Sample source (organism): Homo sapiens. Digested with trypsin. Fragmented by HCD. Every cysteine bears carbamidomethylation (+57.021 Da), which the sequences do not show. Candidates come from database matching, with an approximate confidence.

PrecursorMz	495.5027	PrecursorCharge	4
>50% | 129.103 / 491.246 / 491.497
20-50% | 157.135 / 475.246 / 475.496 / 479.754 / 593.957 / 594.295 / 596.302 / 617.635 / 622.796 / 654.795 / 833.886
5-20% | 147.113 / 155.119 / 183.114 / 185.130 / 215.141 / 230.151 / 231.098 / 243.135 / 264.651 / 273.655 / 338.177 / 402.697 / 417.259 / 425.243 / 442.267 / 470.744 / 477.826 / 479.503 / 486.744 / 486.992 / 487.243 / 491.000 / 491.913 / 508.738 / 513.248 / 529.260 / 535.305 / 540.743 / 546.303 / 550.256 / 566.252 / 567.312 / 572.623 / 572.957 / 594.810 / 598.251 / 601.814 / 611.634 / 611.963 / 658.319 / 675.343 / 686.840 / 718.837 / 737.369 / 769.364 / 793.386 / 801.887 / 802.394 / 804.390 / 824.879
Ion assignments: y1 147.113, y3 417.259, y4 546.303, y4 2+ 273.655, y5 675.343, y5 2+ 338.177, y6 804.390, y6 2+ 402.697, y8 2+ 540.743, y9 2+ 598.251, y10 2+ 654.795, y11 2+ 718.837, y12 2+ 769.364, y12 3+ 513.248, y13 2+ 833.886, y14 3+ 593.957, y15 3+ 617.635, b4 442.267, b15 3+ 611.634, y1-H2O 129.103, y4-H2O 2+ 264.651, y5-NH3 658.319, y8-CH4SO 2+ 508.738, y9-CH4SO 2+ 566.252, y10-CH4SO 2+ 622.796, y11-CH4SO 2+ 686.840, y12-CH4SO 2+ 737.369, y13-CH4SO 2+ 801.887, y13-H2O 2+ 824.879, b2-NH3 183.114, b4-NH3 425.243, prec-CH4SO 4+ 479.503, prec-H2O 4+ 491.000, prec-NH3 4+ 491.246, prec-CH4SO 4+ M+1 479.754, prec-NH3 4+ M+1 491.497, y14 3+ M+1 594.295, y13-CH4SO 2+ M+1 802.394
Possible sequences:
1) KALETKLDM[Oxidation]EEEERNK (99%)
Mods: oxidation on M9 | Explained intensity: 70% | Cleavages seen: 13 of 15 | Precursor neutral mass: 1977.982 Da | Order not fixed by the main ion series: M9-E10, R14-N15